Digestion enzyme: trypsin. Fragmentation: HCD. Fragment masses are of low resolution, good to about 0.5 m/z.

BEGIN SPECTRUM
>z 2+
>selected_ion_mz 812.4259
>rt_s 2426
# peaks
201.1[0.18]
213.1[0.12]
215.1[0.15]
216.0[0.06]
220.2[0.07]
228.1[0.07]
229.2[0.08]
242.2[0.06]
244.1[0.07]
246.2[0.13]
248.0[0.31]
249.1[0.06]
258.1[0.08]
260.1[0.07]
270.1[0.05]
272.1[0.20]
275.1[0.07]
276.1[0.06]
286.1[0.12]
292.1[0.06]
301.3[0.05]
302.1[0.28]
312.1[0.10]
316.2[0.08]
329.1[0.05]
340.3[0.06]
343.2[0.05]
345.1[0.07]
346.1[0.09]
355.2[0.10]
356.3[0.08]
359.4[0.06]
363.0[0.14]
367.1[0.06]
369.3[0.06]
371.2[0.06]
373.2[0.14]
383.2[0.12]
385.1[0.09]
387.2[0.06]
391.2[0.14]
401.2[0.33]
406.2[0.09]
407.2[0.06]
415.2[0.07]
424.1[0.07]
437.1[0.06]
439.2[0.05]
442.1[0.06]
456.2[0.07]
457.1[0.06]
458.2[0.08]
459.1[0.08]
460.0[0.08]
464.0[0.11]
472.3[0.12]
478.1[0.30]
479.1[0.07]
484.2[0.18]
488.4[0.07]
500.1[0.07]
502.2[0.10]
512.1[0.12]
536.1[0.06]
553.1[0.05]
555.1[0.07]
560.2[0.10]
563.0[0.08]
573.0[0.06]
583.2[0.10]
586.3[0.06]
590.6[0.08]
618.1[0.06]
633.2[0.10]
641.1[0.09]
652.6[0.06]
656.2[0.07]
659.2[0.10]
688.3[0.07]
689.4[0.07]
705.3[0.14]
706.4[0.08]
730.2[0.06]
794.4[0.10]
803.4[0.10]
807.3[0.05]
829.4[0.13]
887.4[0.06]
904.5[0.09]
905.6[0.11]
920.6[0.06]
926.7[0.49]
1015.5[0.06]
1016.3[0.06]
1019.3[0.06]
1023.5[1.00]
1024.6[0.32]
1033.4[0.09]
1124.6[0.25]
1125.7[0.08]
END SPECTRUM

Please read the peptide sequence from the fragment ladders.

Since the precursor at m/z 812.4259 has charge 2+, its neutral mass is 1622.837 Da.

y ions in order from the C-terminus, measured from water plus a proton (19.018):
y2 275.1: +256.1 = tentatively K/Q + K/Q
y3 406.2: +131.1 = M
y5 633.2: +227.0 = possibly A + R, or K/Q + V, or L/I + N (order not shown)
y7 829.4: +196.2 = possibly P + V (order not shown)
y8 926.7: +97.3 = P
y9 1023.5: +96.8 = P
y10 1124.6: +101.1 = T
Last y ion to whole peptide (MH+): 499.2 = a gap, left open

b series, read from the N-terminus, starting from a proton (1.007):
b2 215.1: +214.1 = possibly D + V, or L/I + T (order not shown)
b3 272.1: +57.0 = G
b4 401.2: +129.1 = E
b5 500.1: +98.9 = V

These singly charged ions give only part of the sequence: [214.1 Da]GEVTPP[196.2 Da][227.0 Da]M[256.1 Da].

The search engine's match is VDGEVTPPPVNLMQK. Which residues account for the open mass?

- VD: calculated 214.095, observed 214.1
- PV: calculated 196.121, observed 196.2
- NL: calculated 227.127, observed 227.0
- QK: calculated 256.154, observed 256.1
Calculated mass 1622.834 Da; observed 1622.837 Da.

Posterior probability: 0.99
Matched peaks: b2 at 215.1, a3 at 244.1, b3 at 272.1, y2 at 275.1, a4 at 373.2, b4-18 at 383.2, b4 at 401.2, y3 at 406.2, y7^2 at 415.2, y8^2 at 464.0, b5 at 500.1, b6-18 at 583.2, y5 at 633.2, y13^2 at 705.3, parent-18^2 at 803.4, y7 at 829.4, y8 at 926.7, y9 at 1023.5, y9 13C at 1024.6, y10 at 1124.6, y10 13C at 1125.7